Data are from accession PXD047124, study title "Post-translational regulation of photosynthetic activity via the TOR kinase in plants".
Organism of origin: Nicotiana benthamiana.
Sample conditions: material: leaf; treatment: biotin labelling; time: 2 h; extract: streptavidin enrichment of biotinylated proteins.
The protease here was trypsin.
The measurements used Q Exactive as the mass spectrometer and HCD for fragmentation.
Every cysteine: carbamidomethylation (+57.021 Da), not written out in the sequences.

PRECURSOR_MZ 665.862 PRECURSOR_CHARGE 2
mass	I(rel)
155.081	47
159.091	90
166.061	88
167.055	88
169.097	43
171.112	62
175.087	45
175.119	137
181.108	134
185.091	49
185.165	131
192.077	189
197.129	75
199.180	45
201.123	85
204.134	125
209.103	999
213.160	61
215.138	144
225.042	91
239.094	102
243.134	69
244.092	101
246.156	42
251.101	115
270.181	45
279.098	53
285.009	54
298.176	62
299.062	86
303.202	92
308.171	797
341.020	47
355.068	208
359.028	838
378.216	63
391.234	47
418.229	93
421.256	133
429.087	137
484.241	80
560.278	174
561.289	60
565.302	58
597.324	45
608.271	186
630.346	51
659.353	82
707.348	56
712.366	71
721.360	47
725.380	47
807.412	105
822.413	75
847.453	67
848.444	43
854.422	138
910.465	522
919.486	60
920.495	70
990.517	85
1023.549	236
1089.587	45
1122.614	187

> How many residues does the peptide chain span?
12 residues long.

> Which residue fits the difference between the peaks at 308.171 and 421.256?
The match is leucine or isoleucine (L/I): gap 113.085, residue mass 113.084.

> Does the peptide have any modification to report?
No.

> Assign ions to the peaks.
209.103 -> b2 | 308.171 -> b3 | 910.465 -> y8 | 1023.549 -> y9 | 1122.614 -> y10 | 608.271 -> internal-PTFFD | 181.108 -> a2 | 421.256 -> b4 | 185.165 -> internal-VL-28 | 204.134 -> y2 | 418.229 -> y4 | 303.202 -> y3 | 712.366 -> y6 | 213.160 -> internal-VL | 565.302 -> y5 | 630.346 -> y11^2+

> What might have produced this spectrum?
AHVLPTFFDVGK, probability 99%
Likely co-fragmented peptide: ELTTEIDNNIEQISSYK, 3+, precursor 666.33. Ions: 243.134 -> b2 | 484.241 -> y4 | 597.324 -> y5 | 725.380 -> y6 | 854.422 -> y7